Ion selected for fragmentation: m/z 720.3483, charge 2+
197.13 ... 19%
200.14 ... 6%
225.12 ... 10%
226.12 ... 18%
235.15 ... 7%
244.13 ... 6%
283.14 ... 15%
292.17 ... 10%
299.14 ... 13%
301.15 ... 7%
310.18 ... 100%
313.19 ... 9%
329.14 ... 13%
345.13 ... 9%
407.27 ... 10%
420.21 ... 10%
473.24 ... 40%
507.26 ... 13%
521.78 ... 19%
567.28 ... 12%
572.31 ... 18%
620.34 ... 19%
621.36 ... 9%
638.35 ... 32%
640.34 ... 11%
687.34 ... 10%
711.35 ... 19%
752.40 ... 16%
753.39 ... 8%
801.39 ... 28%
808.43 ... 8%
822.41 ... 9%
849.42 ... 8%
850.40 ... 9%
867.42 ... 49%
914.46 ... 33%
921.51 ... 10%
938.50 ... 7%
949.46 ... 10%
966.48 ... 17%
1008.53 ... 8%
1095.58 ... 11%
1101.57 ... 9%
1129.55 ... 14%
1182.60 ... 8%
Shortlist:
  C[+57.0215]PSSSIQIFGSEK - high, 90%
Mass error: +4.0 ppm; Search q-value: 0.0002; Residues whose order the peaks leave open: Q7-I8, G10-K13
Assigned peaks:
197.13 ... 19% n/a
200.14 ... 6% n/a
225.12 ... 10% n/a
226.12 ... 18% n/a
235.15 ... 7% n/a
244.13 ... 6% n/a
283.14 ... 15% n/a
292.17 ... 10% n/a
299.14 ... 13% n/a
301.15 ... 7% n/a
310.18 ... 100% n/a
313.19 ... 9% n/a
329.14 ... 13% n/a
345.13 ... 9% b3
407.27 ... 10% n/a
420.21 ... 10% y4
473.24 ... 40% n/a
507.26 ... 13% n/a
521.78 ... 19% n/a
567.28 ... 12% y5
572.31 ... 18% n/a
620.34 ... 19% n/a
621.36 ... 9% n/a
638.35 ... 32% n/a
640.34 ... 11% y12++
687.34 ... 10% n/a
711.35 ... 19% p-H2O++
752.40 ... 16% n/a
753.39 ... 8% n/a
801.39 ... 28% n/a
808.43 ... 8% y7
822.41 ... 9% n/a
849.42 ... 8% n/a
850.40 ... 9% n/a
867.42 ... 49% n/a
914.46 ... 33% n/a
921.51 ... 10% y8
938.50 ... 7% n/a
949.46 ... 10% n/a
966.48 ... 17% n/a
1008.53 ... 8% y9
1095.58 ... 11% y10
1101.57 ... 9% n/a
1129.55 ... 14% n/a
1182.60 ... 8% y11

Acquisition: For digestion, trypsin was used. Note that fragmentation was by HCD.